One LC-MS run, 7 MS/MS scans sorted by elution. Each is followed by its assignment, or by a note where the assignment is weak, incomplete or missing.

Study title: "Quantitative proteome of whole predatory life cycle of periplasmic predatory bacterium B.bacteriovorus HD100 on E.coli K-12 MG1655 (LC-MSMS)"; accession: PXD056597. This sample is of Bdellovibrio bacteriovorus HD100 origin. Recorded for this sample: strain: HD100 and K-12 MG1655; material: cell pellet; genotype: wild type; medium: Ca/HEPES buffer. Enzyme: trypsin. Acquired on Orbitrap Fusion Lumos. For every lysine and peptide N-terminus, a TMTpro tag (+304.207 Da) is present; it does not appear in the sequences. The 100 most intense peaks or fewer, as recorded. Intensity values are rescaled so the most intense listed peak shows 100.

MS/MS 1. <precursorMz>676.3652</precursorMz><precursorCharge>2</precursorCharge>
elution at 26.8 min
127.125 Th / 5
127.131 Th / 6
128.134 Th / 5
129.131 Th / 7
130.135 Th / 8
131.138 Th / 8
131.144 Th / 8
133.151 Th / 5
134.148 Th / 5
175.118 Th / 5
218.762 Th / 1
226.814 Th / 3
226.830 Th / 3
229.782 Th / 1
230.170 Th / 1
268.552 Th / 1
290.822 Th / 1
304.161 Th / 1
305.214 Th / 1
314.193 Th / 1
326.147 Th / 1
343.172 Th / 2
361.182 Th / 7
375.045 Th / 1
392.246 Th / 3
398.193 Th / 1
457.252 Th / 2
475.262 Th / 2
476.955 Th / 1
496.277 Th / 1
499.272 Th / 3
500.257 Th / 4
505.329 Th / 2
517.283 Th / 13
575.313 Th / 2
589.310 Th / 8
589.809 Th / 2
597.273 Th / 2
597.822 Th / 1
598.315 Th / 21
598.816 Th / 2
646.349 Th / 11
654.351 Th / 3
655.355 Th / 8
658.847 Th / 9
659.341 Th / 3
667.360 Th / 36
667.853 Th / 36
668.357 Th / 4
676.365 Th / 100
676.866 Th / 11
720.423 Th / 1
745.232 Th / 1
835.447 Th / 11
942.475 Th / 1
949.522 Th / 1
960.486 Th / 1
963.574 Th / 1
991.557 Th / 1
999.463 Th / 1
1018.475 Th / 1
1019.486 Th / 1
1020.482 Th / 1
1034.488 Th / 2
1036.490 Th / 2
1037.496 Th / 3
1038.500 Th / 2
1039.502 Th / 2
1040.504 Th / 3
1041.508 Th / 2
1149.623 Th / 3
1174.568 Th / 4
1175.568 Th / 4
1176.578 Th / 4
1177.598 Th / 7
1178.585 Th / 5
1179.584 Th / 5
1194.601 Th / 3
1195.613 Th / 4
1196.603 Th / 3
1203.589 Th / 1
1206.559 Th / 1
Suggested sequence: SLTNDRGER
ID confidence: secure, 99%
Share of listed intensity explained: 68%
Source protein: Translation initiation factor IF-2 (infB, Q6MMS6)
Protein's organism: Bdellovibrio bacteriovorus
Observed mass: 1350.716 Da
Fragment annotation: {"676.365": "prec²⁺", "667.360": "prec-H2O²⁺", "667.853": "prec-NH3²⁺", "517.283": "y4", "835.447": "b5", "676.866": "prec²⁺ 13C", "130.135": "reporter", "131.138": "reporter", "131.144": "reporter", "589.310": "b8²⁺", "129.131": "reporter", "361.182": "y3", "127.131": "reporter", "128.134": "reporter", "134.148": "reporter", "175.118": "y1", "133.151": "reporter", "127.125": "reporter", "500.257": "y4-NH3", "668.357": "prec-NH3²⁺ 13C", "499.272": "y4-H2O", "392.246": "b1", "343.172": "y3-H2O", "505.329": "b2", "589.809": "b8²⁺ 13C", "720.423": "b4", "496.277": "b6²⁺", "305.214": "tag ion", "942.475": "y8-H2O", "960.486": "y8", "304.161": "y2"}

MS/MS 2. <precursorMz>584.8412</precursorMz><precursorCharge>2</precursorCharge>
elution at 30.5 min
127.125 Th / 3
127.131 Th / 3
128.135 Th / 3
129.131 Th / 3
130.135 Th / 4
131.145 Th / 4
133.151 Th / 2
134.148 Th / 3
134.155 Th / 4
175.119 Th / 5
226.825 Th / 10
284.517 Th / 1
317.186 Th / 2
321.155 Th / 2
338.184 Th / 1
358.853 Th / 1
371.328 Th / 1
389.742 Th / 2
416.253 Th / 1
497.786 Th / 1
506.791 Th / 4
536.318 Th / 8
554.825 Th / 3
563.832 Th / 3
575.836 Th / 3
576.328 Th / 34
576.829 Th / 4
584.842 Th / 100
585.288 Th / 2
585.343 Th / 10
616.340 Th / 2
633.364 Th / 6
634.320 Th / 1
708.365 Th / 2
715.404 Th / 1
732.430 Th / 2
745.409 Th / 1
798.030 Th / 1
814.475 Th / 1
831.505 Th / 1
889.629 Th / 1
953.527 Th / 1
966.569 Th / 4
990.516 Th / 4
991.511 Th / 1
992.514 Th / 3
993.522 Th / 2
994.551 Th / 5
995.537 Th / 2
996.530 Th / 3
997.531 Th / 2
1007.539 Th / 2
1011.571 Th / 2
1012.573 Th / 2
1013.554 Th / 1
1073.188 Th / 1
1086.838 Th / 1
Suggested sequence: RGDVVYR
ID confidence: probable, 95%
Share of listed intensity explained: 79%
Source protein: Crp/Fnr family transcriptional regulator (Bd1300, Q6MNF7)
Protein's organism: Bdellovibrio bacteriovorus
Observed mass: 1167.668 Da
Fragment annotation: {"584.842": "prec²⁺", "576.328": "prec-NH3²⁺", "585.343": "prec²⁺ 13C", "536.318": "y4", "633.364": "b3", "994.551": "b6", "175.119": "y1", "131.145": "reporter", "966.569": "a6", "576.829": "prec-NH3²⁺ 13C", "134.155": "reporter", "130.135": "reporter", "575.836": "prec-H2O²⁺", "127.125": "reporter", "127.131": "reporter", "129.131": "reporter", "134.148": "reporter", "128.135": "reporter", "133.151": "reporter", "708.365": "y6", "616.340": "b3-NH3", "321.155": "y2-NH3", "732.430": "b4", "497.786": "b6²⁺", "831.505": "b5", "634.320": "y5-NH3", "814.475": "b5-NH3", "338.184": "y2", "715.404": "b4-NH3", "416.253": "b5²⁺"}

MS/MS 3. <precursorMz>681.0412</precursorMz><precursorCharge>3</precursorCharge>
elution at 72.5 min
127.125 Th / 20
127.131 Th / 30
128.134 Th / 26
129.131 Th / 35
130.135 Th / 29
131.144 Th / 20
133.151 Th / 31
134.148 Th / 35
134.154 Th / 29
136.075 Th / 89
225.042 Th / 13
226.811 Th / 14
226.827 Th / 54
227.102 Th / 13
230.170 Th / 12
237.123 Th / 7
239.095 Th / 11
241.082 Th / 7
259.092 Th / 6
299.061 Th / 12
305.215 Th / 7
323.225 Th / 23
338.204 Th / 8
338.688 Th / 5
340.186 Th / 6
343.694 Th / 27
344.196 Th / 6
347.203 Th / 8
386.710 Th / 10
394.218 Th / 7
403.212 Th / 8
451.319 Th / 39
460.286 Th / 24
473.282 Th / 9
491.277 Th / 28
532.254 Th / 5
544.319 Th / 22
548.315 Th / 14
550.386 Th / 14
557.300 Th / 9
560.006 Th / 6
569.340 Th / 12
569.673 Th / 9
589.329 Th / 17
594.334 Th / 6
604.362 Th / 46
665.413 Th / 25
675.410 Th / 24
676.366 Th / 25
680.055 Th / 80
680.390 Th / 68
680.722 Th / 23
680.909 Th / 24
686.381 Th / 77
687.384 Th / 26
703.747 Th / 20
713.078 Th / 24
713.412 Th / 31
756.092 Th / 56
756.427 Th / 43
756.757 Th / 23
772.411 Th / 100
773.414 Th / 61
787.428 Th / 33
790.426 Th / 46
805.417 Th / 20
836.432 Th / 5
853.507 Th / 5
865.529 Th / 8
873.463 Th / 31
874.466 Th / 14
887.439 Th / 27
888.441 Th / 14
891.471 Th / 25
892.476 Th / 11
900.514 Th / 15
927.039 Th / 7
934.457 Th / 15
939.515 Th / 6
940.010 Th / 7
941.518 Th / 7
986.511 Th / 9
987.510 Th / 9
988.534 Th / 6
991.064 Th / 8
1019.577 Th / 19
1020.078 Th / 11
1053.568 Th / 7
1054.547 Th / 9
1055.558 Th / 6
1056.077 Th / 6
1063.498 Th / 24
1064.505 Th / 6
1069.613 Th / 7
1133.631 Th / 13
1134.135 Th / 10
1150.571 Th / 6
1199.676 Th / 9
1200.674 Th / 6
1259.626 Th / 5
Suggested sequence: GWQEEELTVDVK
ID confidence: probable, 90%
Share of listed intensity explained: 22%
Source protein: S1 motif domain-containing protein (Bd0954, Q6MPA5)
Protein's organism: Bdellovibrio bacteriovorus
Observed mass: 2040.102 Da
Fragment annotation: {"451.319": "y1", "134.148": "reporter", "129.131": "reporter", "133.151": "reporter", "127.131": "reporter", "134.154": "reporter", "130.135": "reporter", "128.134": "reporter", "676.366": "b3", "665.413": "y3", "1063.498": "b6", "805.417": "b4", "127.125": "reporter", "131.144": "reporter", "934.457": "b5", "548.315": "b2", "550.386": "y2", "865.529": "y5", "305.215": "tag ion", "1064.505": "b6 13C", "1259.626": "b8-H2O"}
Likely also present: ADLADTYVDPMAAQVR/3 at m/z 680.68, with y4 473.282, b2 491.277, y5 544.319, b3 604.362, y7 772.411, b5 790.426, y8 887.439, b6 891.471, y9 986.511

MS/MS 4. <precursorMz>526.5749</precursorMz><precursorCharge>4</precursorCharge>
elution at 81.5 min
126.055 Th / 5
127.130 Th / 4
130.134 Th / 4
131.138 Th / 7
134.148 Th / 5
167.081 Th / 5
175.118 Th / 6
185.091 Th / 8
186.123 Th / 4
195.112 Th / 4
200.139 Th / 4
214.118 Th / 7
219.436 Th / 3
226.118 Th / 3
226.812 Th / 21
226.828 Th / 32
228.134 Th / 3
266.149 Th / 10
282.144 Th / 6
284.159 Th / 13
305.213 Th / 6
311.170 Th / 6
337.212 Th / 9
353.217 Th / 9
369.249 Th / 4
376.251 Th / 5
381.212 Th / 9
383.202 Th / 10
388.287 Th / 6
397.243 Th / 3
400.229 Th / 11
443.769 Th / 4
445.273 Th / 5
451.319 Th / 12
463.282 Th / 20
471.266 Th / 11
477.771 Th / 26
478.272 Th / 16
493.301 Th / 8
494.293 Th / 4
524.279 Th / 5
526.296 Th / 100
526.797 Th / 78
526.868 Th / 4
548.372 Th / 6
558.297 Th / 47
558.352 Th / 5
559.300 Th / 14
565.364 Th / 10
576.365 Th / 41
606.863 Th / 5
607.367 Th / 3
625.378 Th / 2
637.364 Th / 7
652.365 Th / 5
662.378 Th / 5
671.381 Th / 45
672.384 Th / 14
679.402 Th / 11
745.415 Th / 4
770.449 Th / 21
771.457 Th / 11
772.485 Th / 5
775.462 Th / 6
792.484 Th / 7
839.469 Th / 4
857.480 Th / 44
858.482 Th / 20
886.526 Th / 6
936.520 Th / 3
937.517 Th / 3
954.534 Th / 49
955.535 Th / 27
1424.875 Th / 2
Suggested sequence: ASLPVNVNIVINNK
ID confidence: secure, 99%
Share of listed intensity explained: 20%
Source protein: L-glutamate gamma-semialdehyde dehydrogenase (putA, Q6MNK1)
Protein's organism: Bdellovibrio bacteriovorus
Observed mass: 2102.270 Da
Fragment annotation: {"576.365": "b3", "463.282": "b2", "451.319": "y1", "679.402": "y3", "565.364": "y2", "131.138": "reporter", "637.364": "internal PVNVNI", "792.484": "y4", "311.170": "internal PVN", "886.526": "b6", "548.372": "a3", "775.462": "y4-NH3", "305.213": "tag ion", "134.148": "reporter", "558.352": "b3-H2O", "662.378": "y3-NH3", "445.273": "b2-H2O", "772.485": "b5", "524.279": "internal PVNVN", "376.251": "b1", "130.134": "reporter", "127.130": "reporter", "397.243": "internal SLPV", "1424.875": "b11"}

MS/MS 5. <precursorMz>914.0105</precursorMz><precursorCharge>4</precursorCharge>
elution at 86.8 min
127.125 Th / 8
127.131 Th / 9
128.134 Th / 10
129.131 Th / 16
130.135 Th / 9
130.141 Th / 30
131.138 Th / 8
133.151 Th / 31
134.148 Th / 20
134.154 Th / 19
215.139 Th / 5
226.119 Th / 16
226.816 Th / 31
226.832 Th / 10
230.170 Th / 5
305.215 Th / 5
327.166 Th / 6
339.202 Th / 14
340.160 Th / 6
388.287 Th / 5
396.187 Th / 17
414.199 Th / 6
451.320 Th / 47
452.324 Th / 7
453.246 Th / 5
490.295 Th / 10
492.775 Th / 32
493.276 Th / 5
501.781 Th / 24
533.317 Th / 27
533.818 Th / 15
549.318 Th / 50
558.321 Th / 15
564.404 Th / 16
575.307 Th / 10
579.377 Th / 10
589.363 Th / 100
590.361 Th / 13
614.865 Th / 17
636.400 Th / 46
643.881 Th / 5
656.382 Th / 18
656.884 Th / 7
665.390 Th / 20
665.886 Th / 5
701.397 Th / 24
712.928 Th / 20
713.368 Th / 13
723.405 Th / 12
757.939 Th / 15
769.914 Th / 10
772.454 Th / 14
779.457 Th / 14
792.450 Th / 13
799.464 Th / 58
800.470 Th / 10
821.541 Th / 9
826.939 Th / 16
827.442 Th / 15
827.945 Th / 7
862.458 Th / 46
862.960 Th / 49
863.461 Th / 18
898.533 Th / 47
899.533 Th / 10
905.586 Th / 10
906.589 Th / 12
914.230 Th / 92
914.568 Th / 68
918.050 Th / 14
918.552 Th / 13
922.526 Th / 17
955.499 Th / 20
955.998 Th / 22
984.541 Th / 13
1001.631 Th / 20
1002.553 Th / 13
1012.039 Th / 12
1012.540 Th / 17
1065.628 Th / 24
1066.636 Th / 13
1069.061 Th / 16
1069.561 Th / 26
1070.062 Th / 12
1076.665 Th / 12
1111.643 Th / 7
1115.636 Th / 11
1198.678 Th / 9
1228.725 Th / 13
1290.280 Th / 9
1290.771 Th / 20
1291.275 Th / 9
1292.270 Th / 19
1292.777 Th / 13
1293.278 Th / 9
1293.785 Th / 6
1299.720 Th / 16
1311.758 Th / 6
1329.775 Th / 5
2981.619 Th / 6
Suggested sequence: NKEDNSEINAWINPQLIPM[+15.9949]SGLLK
ID confidence: probable, 90%
Share of listed intensity explained: 35%
Source protein: DUF3108 domain-containing protein (Bd0042, Q6MRN3)
Protein's organism: Bdellovibrio bacteriovorus
Observed mass: 3652.013 Da
Fragment annotation: {"862.960": "b10²⁺ 13C", "451.320": "y1", "862.458": "b10²⁺", "133.151": "reporter", "130.141": "reporter", "533.317": "y7²⁺", "1069.561": "b13²⁺ 13C", "1065.628": "y7", "955.998": "b11²⁺ 13C", "955.499": "b11²⁺", "134.148": "reporter", "1001.631": "y7-CH4SO", "134.154": "reporter", "863.461": "b10²⁺ 13C2", "1012.540": "b12²⁺ 13C", "826.939": "b9²⁺", "129.131": "reporter", "1069.061": "b13²⁺", "564.404": "y2", "533.818": "y7²⁺ 13C", "827.442": "b9²⁺ 13C", "1066.636": "y7 13C", "1012.039": "b12²⁺", "1070.062": "b13²⁺ 13C2", "128.134": "reporter", "769.914": "b8²⁺", "130.135": "reporter", "821.541": "y5", "127.131": "reporter", "127.125": "reporter", "131.138": "reporter", "827.945": "b9²⁺ 13C2", "452.324": "y1 13C", "305.215": "tag ion"}

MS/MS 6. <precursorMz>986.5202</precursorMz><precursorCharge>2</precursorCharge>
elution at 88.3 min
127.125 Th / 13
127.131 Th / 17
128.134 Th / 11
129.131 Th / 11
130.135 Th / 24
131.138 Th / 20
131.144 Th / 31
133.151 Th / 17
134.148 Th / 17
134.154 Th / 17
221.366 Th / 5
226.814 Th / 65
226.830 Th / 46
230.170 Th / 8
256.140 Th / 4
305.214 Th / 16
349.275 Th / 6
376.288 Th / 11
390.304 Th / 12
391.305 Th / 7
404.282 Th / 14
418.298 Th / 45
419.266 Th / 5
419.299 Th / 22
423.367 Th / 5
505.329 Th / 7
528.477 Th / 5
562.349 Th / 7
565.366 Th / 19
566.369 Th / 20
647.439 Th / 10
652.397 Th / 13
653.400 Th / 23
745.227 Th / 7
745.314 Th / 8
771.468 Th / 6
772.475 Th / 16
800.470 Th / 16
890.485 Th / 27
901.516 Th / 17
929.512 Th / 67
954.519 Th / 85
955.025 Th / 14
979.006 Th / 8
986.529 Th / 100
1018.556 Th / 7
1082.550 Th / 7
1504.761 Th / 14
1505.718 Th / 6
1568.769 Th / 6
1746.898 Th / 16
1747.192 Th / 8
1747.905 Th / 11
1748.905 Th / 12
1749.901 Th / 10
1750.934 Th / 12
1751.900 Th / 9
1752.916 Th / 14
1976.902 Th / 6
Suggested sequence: VTGIM[+15.9949]MEPFNPFLR
ID confidence: uncertain, 50%
Not ruled out: VTGIMM[+15.9949]EPFNPFLR (uncertain, 40%)
Source protein: Fimbrial assembly membrane protein (pilM, Q6MPJ0)
Protein's organism: Bdellovibrio bacteriovorus
Observed mass: 1971.026 Da
Fragment annotation (top candidate): {"954.519": "prec-CH4SO²⁺", "131.144": "reporter", "890.485": "y7", "130.135": "reporter", "131.138": "reporter", "133.151": "reporter", "134.148": "reporter", "127.131": "reporter", "134.154": "reporter", "305.214": "tag ion", "955.025": "prec-CH4SO²⁺ 13C", "1504.761": "y13-CH4SO", "404.282": "b1", "127.125": "reporter", "128.134": "reporter", "376.288": "a1", "129.131": "reporter", "1082.550": "b7", "562.349": "b3", "1018.556": "b7-CH4SO", "505.329": "b2", "1568.769": "y13"}

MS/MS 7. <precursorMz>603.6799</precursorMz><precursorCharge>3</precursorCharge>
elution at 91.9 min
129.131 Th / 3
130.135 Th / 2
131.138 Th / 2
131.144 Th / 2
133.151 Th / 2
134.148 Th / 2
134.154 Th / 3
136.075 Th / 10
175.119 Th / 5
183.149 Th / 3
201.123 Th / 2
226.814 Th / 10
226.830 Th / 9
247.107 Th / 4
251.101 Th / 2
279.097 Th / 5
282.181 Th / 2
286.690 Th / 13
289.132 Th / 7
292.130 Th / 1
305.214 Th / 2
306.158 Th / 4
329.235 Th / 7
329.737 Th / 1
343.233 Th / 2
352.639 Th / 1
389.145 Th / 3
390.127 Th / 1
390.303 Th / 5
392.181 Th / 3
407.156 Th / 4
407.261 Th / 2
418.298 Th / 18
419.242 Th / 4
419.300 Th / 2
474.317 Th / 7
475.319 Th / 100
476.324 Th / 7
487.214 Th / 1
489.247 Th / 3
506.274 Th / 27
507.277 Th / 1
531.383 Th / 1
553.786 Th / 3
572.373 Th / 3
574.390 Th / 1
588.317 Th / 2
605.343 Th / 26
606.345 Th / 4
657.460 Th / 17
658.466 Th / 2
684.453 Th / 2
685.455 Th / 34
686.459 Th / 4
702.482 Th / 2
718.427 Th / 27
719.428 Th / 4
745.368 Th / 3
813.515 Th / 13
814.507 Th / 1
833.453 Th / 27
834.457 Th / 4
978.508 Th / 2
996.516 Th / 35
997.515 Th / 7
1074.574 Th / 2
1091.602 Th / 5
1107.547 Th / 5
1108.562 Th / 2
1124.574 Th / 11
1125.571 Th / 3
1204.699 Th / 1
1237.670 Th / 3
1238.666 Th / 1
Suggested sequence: LGPIQYDLVSLMR
ID confidence: secure, 99%
Share of listed intensity explained: 85%
Source protein: Aminoglycoside phosphotransferase domain-containing protein (Bd0154, Q6MRD4)
Protein's organism: Bdellovibrio bacteriovorus
Observed mass: 1808.018 Da
Fragment annotation: {"475.319": "b2", "996.516": "y8", "685.455": "b4", "833.453": "y7", "506.274": "y4", "718.427": "y6", "605.343": "y5", "418.298": "b1", "657.460": "a4", "813.515": "b5", "1124.574": "y9", "136.075": "imm(Y)", "476.324": "b2 13C", "289.132": "y2-NH3", "997.515": "y8 13C", "1091.602": "b7", "279.097": "internal YD", "390.303": "a1", "1107.547": "y9-NH3", "175.119": "y1", "419.242": "y3", "306.158": "y2", "834.457": "y7 13C", "606.345": "y5 13C", "719.428": "y6 13C", "407.156": "internal QYD", "686.459": "b4 13C", "572.373": "b3", "489.247": "y4-NH3", "129.131": "reporter", "1125.571": "y9 13C", "553.786": "y9-H2O²⁺", "392.181": "internal YDL", "134.154": "reporter", "131.144": "reporter", "305.214": "tag ion", "201.123": "internal SL", "133.151": "reporter", "658.466": "a4 13C", "134.148": "reporter", "130.135": "reporter", "588.317": "y5-NH3", "131.138": "reporter", "1074.574": "b7-NH3", "251.101": "internal YD-CO", "419.300": "b1 13C", "978.508": "y8-H2O", "292.130": "internal QY", "507.277": "y4 13C"}